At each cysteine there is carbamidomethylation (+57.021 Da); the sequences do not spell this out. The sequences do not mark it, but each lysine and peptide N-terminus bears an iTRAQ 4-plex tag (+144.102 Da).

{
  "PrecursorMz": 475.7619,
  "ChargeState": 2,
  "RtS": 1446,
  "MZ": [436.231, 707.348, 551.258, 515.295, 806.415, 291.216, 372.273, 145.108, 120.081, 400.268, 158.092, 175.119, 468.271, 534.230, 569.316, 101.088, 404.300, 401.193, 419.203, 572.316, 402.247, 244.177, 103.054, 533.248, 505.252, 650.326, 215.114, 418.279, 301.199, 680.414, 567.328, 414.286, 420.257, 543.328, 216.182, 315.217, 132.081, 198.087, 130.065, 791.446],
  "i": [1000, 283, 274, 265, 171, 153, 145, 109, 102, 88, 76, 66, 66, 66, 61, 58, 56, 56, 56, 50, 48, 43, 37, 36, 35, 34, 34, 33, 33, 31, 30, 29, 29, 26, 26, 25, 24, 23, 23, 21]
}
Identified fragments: y1 +R = 175.119, y4 +GFG = 436.231, y5 +N(+0.98) = 551.258, y6 +V = 650.326, y7 +G = 707.348, b1 +V = 244.177, b2 +G = 301.199, b3 +V = 400.268, b4 +N(+0.98) = 515.295, b5 +G = 572.316, y1-NH3 = 158.092, y2-NH3 = 215.114, y4-NH3 = 419.203, y5-NH3 = 534.230, a1 = 216.182, a3 = 372.273, imm(F) = 120.081, whole tag = 145.108
Candidates, best first:
1. VGVN(+0.98)GFGR [0.99]
Modified residues: deamidation on N4 | Monoisotopic mass: 949.5103 Da | Backbone bonds with an ion: 6 of 7 | Taxon: Homo sapiens | Observed mass: 949.509 Da | Residues whose order the peaks leave open: F6-G7

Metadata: Organism: Homo sapiens. The sample: material: brain vessel tissue; groups in itraq mix: control and three intracranial aneurysm subgroups (pooled). Peptides were produced with trypsin as the protease. The instrument was LTQ Orbitrap, and the fragmentation method was HCD.